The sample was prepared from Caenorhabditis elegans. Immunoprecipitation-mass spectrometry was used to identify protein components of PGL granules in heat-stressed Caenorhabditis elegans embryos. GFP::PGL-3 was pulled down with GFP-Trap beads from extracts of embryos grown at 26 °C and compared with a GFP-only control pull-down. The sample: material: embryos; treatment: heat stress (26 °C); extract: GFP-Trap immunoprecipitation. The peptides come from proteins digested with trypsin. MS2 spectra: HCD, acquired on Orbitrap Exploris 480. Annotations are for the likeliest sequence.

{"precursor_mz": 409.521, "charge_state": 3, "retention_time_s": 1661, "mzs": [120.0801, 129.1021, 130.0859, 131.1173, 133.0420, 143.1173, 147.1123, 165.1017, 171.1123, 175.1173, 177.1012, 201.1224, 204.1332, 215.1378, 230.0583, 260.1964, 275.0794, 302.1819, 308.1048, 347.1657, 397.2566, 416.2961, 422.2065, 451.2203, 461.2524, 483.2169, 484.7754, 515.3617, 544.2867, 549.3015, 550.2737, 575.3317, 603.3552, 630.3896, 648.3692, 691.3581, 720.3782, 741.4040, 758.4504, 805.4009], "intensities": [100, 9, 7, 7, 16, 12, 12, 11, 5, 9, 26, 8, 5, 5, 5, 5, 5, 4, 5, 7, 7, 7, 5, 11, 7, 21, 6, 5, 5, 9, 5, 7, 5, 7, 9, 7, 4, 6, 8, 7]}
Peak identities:
* 147.1123 = y1
* 260.1964 = y2
* 397.2566 = y3
* 544.2867 = y4
* 691.3581 = y5
* 805.4009 = y6
* 483.2169 = y7++
* 129.1021 = y1-H2O
* 130.0859 = y1-NH3
* 741.4040 = y6-CH4SO
* 451.2203 = y7-CH4SO++
* 275.0794 = internal C[Carbamidomethyl]N
* 308.1048 = internal FC[Carbamidomethyl]
* 120.0801 = Imm-F
* 133.0420 = Imm-C(cam)
First choice: GGFC[Carbamidomethyl]NFM[Oxidation]HLK
How sure: secure, 99%
Could also be: -
Molecular formula: C54H79N15O14S2 | Share of listed intensity explained: 54% | Neutral mass: 1225.541 Da | Order taken from the database: G1-F3